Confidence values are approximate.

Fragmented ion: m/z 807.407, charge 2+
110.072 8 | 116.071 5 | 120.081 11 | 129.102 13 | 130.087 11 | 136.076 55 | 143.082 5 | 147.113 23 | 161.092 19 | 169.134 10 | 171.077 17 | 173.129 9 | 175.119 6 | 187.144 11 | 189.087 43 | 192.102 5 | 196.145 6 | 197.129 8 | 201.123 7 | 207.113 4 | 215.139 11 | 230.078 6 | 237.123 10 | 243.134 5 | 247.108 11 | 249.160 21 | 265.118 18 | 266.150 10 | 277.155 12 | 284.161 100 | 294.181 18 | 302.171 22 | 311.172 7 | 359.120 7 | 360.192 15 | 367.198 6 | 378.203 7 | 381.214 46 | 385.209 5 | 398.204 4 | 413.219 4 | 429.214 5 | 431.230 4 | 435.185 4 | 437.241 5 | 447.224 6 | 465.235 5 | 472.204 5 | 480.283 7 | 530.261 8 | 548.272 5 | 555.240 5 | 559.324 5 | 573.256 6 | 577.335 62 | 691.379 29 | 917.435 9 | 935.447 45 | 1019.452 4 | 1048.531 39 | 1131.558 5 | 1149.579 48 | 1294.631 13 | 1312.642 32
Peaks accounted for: 147.113: y1 | 294.181: y2 | 381.214: y3 | 480.283: y4 | 577.335: y5 | 691.379: y6 | 935.447: y8 | 1048.531: y9 | 1149.579: y10 | 1312.642: y11 | 189.087: b2 | 302.171: b3 | 465.235: b4 | 129.102: y1-H2O | 130.087: y1-NH3 | 277.155: y2-NH3 | 559.324: y5-H2O | 917.435: y8-H2O | 1131.558: y10-H2O | 1294.631: y11-H2O | 171.077: b2-H2O | 284.161: b3-H2O | 447.224: b4-H2O | 548.272: b5-H2O | 161.092: a2 | 437.241: a4 | 169.134: internal PV-CO | 173.129: internal SI-CO | 187.144: internal TL-CO | 197.129: internal PV | 201.123: internal SI | 215.139: internal TL | 230.078: internal DN | 237.123: internal YT-CO | 243.134: internal LE | 247.108: internal YT-H2O | 265.118: internal YT | 311.172: internal NPV | 359.120: internal EDN | 360.192: internal IYT-H2O | 378.203: internal IYT | 398.204: internal NPVS | 431.230: internal PVSF | 472.204: internal LEDN | 120.081: Imm-F | 136.076: Imm-Y
Rank 1: TSIYTLEDNPVSFK
Probability: 0.99
Molecular formula: C73H112N16O25; Monoisotopic mass: 1612.7985 Da; Share of listed intensity explained: 88%; Order taken from the database: T1-S2, E7-D8

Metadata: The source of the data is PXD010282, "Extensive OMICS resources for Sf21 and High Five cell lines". Organisms in this study: Spodoptera frugiperda and Trichoplusia ni. Experimental condition: strain: Sf21; material: cells; extract: tryptic peptides, high pH reversed-phase prefractionated; method: MaxQuant Andromeda peak list, HCD FTMS. The proteins underwent trypsin digestion. Where isotope peaks gave a fragment's charge, it was converted to its singly charged m/z.